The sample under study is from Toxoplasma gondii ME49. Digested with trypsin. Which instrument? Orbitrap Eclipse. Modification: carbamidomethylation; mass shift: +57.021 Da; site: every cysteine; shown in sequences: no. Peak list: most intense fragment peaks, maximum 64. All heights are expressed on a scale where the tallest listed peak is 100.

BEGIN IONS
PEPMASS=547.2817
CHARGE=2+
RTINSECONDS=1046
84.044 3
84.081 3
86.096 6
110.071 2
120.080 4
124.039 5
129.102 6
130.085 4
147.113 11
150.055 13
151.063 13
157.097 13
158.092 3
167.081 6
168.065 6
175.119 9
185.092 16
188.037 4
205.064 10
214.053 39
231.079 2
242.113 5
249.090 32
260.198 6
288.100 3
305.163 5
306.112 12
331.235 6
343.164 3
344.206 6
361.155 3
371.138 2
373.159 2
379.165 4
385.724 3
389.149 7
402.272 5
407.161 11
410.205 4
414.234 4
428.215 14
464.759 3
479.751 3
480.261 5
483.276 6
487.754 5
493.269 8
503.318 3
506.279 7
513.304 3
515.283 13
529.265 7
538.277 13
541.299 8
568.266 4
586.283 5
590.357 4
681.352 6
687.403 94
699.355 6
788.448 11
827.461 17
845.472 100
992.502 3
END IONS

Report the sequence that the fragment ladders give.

Precursor m/z 547.2817 at 2+ works out to 1092.549 Da neutral mass.

From the C-terminus, the y series, with water plus one proton (19.018) as its origin:
y1 147.113: +128.095 = K
y2 260.198: +113.085 = L/I
y3 331.235: +71.037 = A
y4 402.272: +71.037 = A
y5 503.318: +101.046 = T
y6 590.357: +87.039 = S
y7 687.403: +97.046 = P
y8 788.448: +101.045 = T
y9 845.472: +57.024 = G
y10 992.502: +147.030 = M(+15.99)
From the last y ion to the whole peptide (MH+): 101.05 = T

Beginning at a proton (1.007), read the b ions from the N-terminus:
b2 249.090: +248.083 = a gap that could be M(+15.99) + T
b3 306.112: +57.022 = G
b4 407.161: +101.049 = T

Answer: the peptide is TM[+15.9949]GTPSTAAIK, with calculated mass 1092.549 Da. The steps do not tell L from I, so the letters chosen there are not shown by the ladders.

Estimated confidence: 99%
Fragment ions: y9 at 845.47, y7 at 687.40, b2 at 249.09, y9-H2O at 827.46, b2-CH4SO at 185.09, PSTAA internal at 428.22, prec-H2O++ at 538.28, prec-CH4SO++ at 515.28, b3 at 306.11, b4 at 407.16, y1 at 147.11, y8 at 788.45, M[+15.9949]G internal at 205.06, PSTAAI internal at 541.30, b4-H2O at 389.15, L/I immonium at 86.10, y1-H2O at 129.10, y2 at 260.20, y7++ at 344.21, y3 at 331.24, y10-H2O++ at 487.75, b3-CH4SO at 242.11, y4 at 402.27, y6 at 590.36, y1-NH3 at 130.09, a4 at 379.17, y9-H2O++ at 414.23, y5 at 503.32, y8-H2O++ at 385.72, K-NH3 immonium at 84.08, y10 at 992.50, b3-H2O at 288.10, b4-CH4SO at 343.16, b2-H2O at 231.08